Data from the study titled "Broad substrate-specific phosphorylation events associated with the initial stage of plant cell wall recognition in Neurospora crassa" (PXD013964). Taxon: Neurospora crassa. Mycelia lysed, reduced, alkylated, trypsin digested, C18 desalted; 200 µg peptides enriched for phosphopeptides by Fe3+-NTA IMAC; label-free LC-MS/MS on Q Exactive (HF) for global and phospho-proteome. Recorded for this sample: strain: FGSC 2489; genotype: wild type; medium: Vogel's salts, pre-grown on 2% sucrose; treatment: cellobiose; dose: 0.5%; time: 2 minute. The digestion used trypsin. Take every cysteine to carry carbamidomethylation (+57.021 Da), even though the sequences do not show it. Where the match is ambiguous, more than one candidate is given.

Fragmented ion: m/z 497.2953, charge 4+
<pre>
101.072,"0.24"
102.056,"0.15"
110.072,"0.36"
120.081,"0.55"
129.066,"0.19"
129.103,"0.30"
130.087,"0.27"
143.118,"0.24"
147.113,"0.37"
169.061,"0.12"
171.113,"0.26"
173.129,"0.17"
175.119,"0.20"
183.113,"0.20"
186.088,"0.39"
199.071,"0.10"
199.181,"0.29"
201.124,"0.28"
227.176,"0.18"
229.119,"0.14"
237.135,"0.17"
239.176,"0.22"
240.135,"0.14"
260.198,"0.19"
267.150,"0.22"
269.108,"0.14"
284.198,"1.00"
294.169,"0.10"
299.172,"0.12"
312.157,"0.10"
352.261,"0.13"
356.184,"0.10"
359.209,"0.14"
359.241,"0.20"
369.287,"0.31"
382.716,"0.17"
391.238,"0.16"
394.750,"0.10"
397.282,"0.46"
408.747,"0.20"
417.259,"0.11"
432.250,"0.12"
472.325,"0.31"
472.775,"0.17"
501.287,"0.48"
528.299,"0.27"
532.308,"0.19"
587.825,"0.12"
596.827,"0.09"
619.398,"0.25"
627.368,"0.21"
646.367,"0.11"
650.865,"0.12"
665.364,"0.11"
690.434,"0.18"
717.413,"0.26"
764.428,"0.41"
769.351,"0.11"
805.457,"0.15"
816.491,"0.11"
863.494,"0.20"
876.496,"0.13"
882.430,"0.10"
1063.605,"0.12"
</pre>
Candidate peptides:
#1 LGILIGQVESLVHVHMLK (prob. 0.99)
Elemental formula: C91H156N24O23S
Mass error: +1.3 ppm
Protein match: 5'-3' exoribonuclease 1 (NCU06678, Q7S7J5)
Position in protein: 847-864
Order not fixed by the main ion series: L1-G2, I5-Q7, S10-L11
Labelled peaks:
147.113: y1
260.198: y2
391.238: y3
528.299: y4
627.368: y5
764.428: y6
382.716: y6(2+)
863.494: y7
432.250: y7(2+)
1063.605: y9
532.308: y9(2+)
596.827: y10(2+)
646.367: y11(2+)
171.113: b2
284.198: b3
397.282: b4
129.103: y1-H2O
130.087: y1-NH3
587.825: y10-H2O(2+)
143.118: a2
369.287: a4
299.172: internal-IGQ
101.072: Q immonium
102.056: E immonium
110.072: H immonium